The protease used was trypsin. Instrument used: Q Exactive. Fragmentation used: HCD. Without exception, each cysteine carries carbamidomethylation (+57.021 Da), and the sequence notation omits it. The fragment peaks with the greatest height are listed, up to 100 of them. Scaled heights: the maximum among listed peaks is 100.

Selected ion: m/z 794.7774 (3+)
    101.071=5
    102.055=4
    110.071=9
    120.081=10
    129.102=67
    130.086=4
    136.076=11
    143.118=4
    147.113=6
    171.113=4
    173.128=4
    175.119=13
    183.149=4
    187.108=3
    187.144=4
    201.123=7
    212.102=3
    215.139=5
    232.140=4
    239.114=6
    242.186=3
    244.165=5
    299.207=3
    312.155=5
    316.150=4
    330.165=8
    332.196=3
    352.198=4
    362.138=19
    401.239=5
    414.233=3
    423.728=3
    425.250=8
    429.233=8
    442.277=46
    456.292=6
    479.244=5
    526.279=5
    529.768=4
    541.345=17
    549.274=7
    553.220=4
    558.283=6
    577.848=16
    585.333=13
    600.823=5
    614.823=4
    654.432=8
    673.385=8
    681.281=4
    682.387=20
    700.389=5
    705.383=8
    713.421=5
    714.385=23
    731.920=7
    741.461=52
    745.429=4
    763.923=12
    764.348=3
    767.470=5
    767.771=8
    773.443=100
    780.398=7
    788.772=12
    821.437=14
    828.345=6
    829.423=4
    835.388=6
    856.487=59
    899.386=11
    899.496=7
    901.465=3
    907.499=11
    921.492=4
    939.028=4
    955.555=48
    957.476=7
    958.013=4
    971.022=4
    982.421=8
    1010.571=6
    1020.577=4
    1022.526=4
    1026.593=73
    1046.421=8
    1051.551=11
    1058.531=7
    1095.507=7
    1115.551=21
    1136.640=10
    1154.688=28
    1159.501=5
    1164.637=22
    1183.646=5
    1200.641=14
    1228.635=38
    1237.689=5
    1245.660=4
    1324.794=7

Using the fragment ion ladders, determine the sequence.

Precursor m/z = 794.7774, charge = 3+, neutral mass = 2381.310 Da.

y series, C-terminal end first, starting from the mass of water plus a proton (19.018):
y1 175.119: +156.101 = R
y2 232.140: +57.021 = G
y4 442.277: +210.137 = possibly L/I + P (order not shown)
y5 541.345: +99.068 = V
y6 654.432: +113.087 = L/I
y7 741.461: +87.029 = S
y8 856.487: +115.026 = D
y9 955.555: +99.068 = V
y10 1026.593: +71.038 = A
y11 1154.688: +128.095 = K
y13 1324.794: +170.106 = possibly A + V, or G + L/I (order not shown)
Mass difference, last y ion to MH+: 1057.52 = a gap that this step does not resolve

b-ion ladder, read starting at the N-terminus, from a single proton (1.007):
b2 201.123: +200.116 = possibly L/I + S, or T + V (order not shown)
b4 456.292: +255.169 = possibly R + V (order not shown)
b5 585.333: +129.041 = E
b6 682.387: +97.054 = P
b7 829.423: +147.036 = M(+15.99)
b8 957.476: +128.053 = Q
b9 1058.531: +101.055 = T
b10 1115.551: +57.020 = G
b11 1228.635: +113.084 = L/I

Reading, N- to C-terminus: {200.116}{255.169}EPM[Oxidation]QTGLKAVDSLV{210.137}GR (unresolved stretches are given as masses). Read L as L or I.

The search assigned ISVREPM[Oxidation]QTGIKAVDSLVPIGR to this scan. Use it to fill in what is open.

200.116 Da is IS, whose residues add up to 200.116.
255.169 Da is VR, whose residues add up to 255.170.
210.137 Da is PI, whose residues add up to 210.137.
Its calculated mass is 2381.310 Da, and the precursor gives 2381.310.

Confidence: 99%
Assignments: y1 at 175.119; y2 at 232.140; y4 at 442.277; y5 at 541.345; y6 at 654.432; y7 at 741.461; y8 at 856.487; y9 at 955.555; y10 at 1026.593; y11 at 1154.688; y11^2+ at 577.848; y13 at 1324.794; y14^2+ at 713.421; y17^2+ at 899.496; b2 at 201.123; b4 at 456.292; b5 at 585.333; b6 at 682.387; b7 at 829.423; b8 at 957.476; b8^2+ at 479.244; b9 at 1058.531; b9^2+ at 529.768; b10 at 1115.551; b10^2+ at 558.283; b11 at 1228.635; b11^2+ at 614.823; b13^2+ at 714.385; b14^2+ at 763.923; b15^2+ at 821.437; b17^2+ at 921.492; b18^2+ at 971.022; y4-NH3 at 425.250; b10-CH4SO at 1051.551; b10-H2O^2+ at 549.274; b11-CH4SO at 1164.637; b13-H2O^2+ at 705.383; a2 at 173.128; a11 at 1200.641; parent-CH4SO^3+ at 773.443; parent-H2O^3+ at 788.772; int(GI-CO) at 143.118; int(GI) at 171.113; int(SV) at 187.108; int(IK) at 242.186; int(GIK) at 299.207; int(DSL) at 316.150; int(KAVD) at 414.233; Q immonium at 101.071; E immonium at 102.055